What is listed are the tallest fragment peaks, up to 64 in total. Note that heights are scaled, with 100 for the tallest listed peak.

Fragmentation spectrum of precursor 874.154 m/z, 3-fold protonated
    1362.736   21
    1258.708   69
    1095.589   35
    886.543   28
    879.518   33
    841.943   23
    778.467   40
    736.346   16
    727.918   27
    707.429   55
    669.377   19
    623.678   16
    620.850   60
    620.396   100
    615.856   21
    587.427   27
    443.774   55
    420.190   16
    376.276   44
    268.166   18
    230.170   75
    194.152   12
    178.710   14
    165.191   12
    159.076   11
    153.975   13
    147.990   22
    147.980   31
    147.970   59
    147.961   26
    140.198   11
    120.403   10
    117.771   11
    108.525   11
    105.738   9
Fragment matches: 376.276 -> y1, 620.396 -> y3, 707.429 -> y4, 778.467 -> y5, 879.518 -> y6, 1095.589 -> y8, 1362.736 -> y11, 587.427 -> b1, 886.543 -> b4, 443.774 -> b4^2+, 1258.708 -> b8, 727.918 -> b10^2+, 620.850 -> b8-H2O^2+, 669.377 -> b9-H2O^2+, 159.076 -> internal-AS, 268.166 -> internal-PVA, 230.170 -> intact tag
Putative peptide: (tmt)-K(tmt)SPDSPTSPVASETASPFK(tmt)
Reliability: near certain, 99%
Runners-up: none
PTMs: a TMT 6/10/11-plex tag on the N-terminus, a TMT 6/10/11-plex tag on K1 and a TMT 6/10/11-plex tag on K19; Elemental formula: C108[13C]12H193N24[15N]3O37; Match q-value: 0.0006; Observed mass: 2619.440 Da; Order taken from the database: S2-D4, S5-S8, P9-V10, S12-E13, P17-F18

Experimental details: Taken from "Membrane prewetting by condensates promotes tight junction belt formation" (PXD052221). Source species: Canis lupus familiaris. Conditions of this sample: strain: MDCK-II. Digest: trypsin. Note that the instrument was Orbitrap Fusion Lumos.